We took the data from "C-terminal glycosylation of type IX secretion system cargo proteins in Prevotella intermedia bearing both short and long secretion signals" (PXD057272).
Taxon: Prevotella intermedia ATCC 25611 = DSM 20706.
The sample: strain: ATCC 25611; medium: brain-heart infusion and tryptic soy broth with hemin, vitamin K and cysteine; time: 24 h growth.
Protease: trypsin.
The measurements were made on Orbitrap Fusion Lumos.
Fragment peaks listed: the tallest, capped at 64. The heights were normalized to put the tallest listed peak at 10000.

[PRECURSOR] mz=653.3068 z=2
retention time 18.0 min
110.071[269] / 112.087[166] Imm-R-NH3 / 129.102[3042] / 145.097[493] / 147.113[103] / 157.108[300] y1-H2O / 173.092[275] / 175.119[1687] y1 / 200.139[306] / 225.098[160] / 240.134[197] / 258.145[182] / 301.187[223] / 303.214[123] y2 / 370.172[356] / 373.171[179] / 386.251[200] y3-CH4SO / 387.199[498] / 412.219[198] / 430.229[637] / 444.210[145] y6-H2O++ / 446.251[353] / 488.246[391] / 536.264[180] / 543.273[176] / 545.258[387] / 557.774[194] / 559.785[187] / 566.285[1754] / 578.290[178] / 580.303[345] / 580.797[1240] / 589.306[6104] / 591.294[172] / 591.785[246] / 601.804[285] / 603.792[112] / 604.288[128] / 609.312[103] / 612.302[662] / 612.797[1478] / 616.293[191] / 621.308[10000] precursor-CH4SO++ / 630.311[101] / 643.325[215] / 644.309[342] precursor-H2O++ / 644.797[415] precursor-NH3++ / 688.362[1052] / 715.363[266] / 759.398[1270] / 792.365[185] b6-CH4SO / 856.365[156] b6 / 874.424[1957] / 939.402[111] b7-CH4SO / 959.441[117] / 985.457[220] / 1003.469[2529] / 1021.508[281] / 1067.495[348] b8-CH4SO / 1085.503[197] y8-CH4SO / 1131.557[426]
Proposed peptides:
1. RPM[+15.9949]YYEM[+15.9949]KR (confidence 90%)
Modified residues: oxidation on M3 and oxidation on M7; Theoretical neutral mass: 1304.6006 Da; Backbone bonds with an ion: 3 of 8; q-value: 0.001
Further peaks fit a co-eluting peptide: TAKEDAVTTPDR, 2+, precursor 652.33. Ions: b2 = 173.092; b3 = 301.187; y3 = 387.199; b4 = 430.229; y4 = 488.246; b5 = 545.258; b6 = 616.293; y6 = 688.362; b7 = 715.363; y7 = 759.398; y8 = 874.424; y9 = 1003.469; y10 = 1131.557